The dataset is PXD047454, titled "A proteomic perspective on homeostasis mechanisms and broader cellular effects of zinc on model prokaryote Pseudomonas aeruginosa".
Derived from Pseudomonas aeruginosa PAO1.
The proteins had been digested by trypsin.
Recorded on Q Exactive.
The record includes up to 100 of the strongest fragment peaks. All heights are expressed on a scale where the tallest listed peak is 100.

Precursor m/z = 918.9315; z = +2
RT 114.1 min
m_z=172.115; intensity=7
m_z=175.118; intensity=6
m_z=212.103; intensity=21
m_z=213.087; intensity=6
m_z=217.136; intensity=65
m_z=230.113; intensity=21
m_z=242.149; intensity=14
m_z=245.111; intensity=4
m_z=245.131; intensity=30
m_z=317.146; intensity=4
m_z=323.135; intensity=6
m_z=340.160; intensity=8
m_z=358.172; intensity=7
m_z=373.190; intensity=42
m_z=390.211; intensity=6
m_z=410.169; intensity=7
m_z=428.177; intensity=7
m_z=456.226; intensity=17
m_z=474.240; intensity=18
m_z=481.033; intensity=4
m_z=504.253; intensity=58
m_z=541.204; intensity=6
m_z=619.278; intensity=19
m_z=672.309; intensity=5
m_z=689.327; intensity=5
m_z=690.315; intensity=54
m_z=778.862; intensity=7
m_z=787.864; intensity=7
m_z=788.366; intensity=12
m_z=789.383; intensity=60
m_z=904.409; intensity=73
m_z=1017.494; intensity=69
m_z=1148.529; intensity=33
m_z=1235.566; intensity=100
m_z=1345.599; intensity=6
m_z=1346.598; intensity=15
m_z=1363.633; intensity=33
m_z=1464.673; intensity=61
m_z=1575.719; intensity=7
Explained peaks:
y1 +R 175.118
y4 +SGA 390.211
y5 +N 504.253
y6 +D 619.278
y7 +A 690.315
y8 +V 789.383
y9 +D 904.409
y10 +L 1017.494
y11 +M 1148.529
y12 +S 1235.566
y13 +Q 1363.633
y14 +T 1464.673
b2 +MI 245.131
b3 +Q 373.190
b4 +T 474.240
b6 +QS 689.327
y13-NH3 1346.598
y15-H2O++ 787.864
b4-H2O 456.226
a2 217.136
int QT-H2O 212.103
int QT 230.113
int IQ 242.149
int TQS 317.146
int QTQ-H2O 340.160
int QTQ 358.172
y15-H2O++ isotope 788.366
ID: MIQTQSMLDVADNSGAR
How sure: almost certain
Mods: none
Elemental formula: C73H125N23O28S2
Calculated monoisotopic mass: 1835.8506 Da
Share of listed intensity explained: 92%
Residues whose order the peaks leave open: M1-I2, S14-A16